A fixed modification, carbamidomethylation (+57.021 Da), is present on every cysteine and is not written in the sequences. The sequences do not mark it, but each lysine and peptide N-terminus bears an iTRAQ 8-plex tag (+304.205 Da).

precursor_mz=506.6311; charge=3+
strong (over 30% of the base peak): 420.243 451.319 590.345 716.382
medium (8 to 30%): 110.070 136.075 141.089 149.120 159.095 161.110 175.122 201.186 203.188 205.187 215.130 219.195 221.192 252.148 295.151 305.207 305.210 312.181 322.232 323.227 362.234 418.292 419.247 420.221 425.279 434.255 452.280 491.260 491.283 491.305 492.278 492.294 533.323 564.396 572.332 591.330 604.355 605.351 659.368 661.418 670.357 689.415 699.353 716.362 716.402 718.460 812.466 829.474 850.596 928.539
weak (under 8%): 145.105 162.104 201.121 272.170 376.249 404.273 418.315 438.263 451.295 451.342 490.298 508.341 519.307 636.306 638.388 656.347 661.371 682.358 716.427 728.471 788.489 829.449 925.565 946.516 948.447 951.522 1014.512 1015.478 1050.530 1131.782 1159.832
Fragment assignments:
ion	m/z
y1 +R	175.122
y2 +H	312.181
y4 +FI	572.332
y5 +S	659.368
y6 +G	716.382
y7 +L	829.474
y8 +V	928.539
b1 +D	420.243
b2 +L	533.323
b3 +G	590.345
b4 +V	689.415
y2-NH3	295.151
y6-NH3	699.353
a4	661.418
H immonium	110.070
Sequence: DLGVLGSFIHR
ID confidence: very likely
Precursor error: +3.0 ppm
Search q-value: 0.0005
Neutral mass: 1516.871 Da
Residues the ladder does not order: F8-I9

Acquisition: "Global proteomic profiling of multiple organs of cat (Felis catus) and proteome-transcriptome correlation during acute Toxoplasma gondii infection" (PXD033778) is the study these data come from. The sample was taken from Felis catus. Recorded for this sample: time: 7 days post-infection. Cleavage enzyme: trypsin. Note that the instrument was TripleTOF 5600.